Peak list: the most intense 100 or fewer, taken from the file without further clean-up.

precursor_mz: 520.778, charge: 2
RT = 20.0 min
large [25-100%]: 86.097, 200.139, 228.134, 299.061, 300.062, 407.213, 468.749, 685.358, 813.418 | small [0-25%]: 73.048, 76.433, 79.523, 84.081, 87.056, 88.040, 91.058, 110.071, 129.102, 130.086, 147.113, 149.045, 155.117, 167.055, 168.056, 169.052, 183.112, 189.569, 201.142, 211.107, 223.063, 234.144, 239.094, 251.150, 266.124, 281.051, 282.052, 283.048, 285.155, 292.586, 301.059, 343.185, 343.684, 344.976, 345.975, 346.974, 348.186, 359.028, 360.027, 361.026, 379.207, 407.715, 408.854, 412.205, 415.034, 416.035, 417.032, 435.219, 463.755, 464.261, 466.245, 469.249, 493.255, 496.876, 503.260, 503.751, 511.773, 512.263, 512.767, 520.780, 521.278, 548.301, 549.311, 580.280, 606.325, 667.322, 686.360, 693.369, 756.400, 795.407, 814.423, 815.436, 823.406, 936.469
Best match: NLGAHLSNSK - 0.99
PTMs: none
Formula: C43H73N15O15
Calculated mass: 1039.5411 Da
Bonds covered: 9 of 9
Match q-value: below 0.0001
Taxon: Bacillus atrophaeus
Neutral mass: 1039.541 Da
Annotated peaks:
84.081  immonium K-NH3
86.097  immonium L/I
87.056  a1
110.071  immonium H
129.102  y1-H2O
130.086  y1-NH3
147.113  y1
200.139  a2
201.142  a2 isotope
211.107  b2-NH3
228.134  b2
234.144  y2
251.150  int(HL)
266.124  int(GAH)
285.155  b3
343.185  y6++
343.684  y6++ isotope
348.186  y3
379.207  int(LGAH)
407.213  y8++
407.715  y8++ isotope
435.219  y4
463.755  y9++
464.261  y9++ isotope
493.255  b5
511.773  prec-H2O++
512.263  prec-NH3++
512.767  prec-NH3++ isotope
520.780  prec++
521.278  prec++ isotope
548.301  y5
606.325  b6
685.358  y6
686.360  y6 isotope
693.369  b7
756.400  y7
795.407  y8-H2O
813.418  y8
814.423  y8 isotope

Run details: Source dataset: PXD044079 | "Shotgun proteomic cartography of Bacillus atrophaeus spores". Sample origin: Bacillus atrophaeus ATCC 9372. Sample conditions: strain: ATCC 9372; material: spores; extract: SDS-PAGE single band, trypsin digest. Proteolysis was carried out with trypsin. Source instrument: Q Exactive HF.